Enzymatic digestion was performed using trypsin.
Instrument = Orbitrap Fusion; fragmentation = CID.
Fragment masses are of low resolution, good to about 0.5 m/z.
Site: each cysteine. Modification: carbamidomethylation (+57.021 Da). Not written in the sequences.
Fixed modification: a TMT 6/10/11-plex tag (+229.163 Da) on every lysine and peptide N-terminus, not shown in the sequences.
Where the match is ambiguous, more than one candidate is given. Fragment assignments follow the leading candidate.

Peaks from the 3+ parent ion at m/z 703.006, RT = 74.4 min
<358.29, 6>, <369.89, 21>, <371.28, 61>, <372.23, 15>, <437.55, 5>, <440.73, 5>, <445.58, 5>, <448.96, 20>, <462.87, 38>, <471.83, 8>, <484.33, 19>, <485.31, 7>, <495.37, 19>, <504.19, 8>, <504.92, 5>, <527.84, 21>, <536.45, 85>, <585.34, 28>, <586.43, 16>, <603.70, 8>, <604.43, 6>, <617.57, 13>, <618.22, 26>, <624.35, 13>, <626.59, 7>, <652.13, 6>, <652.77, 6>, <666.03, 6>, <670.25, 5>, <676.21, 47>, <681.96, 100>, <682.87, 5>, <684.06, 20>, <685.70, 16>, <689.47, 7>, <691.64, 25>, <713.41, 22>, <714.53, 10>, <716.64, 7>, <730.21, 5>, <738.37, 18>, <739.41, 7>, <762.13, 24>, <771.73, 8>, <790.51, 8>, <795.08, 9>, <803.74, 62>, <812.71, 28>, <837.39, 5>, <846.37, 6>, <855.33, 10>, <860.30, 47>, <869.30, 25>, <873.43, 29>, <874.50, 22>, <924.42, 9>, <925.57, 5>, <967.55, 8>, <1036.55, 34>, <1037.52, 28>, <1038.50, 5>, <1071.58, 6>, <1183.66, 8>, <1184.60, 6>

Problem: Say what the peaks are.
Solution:
  358.29 b1
  369.89 b4^2
  371.28 y3
  372.23 y3 13C
  462.87 b5^2
  484.33 y4
  485.31 y4 13C
  495.37 b2
  536.45 b6^2
  585.34 y5
  618.22 b7^2
  624.35 b3
  685.70 y10^2
  713.41 y6
  714.53 y6 13C
  738.37 b4
  739.41 b4 13C
  762.13 b9^2
  812.71 b10^2
  869.30 b11^2
  873.43 y7
  924.42 b5
  925.57 b5 13C
  1036.55 y8
  1037.52 y8 13C
  1071.58 b6
  1183.66 y9
  1184.60 y9 13C

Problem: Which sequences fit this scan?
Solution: QHENWM(ox)YCQTLPVR
Estimated probability: 99%

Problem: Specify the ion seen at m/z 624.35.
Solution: The peak at m/z 624.35 is assigned to b3, which represents the first 3 residues (QHE), charge 1+.

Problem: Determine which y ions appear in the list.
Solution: y3, y4, y5, y6, y7, y8, y9 and y10.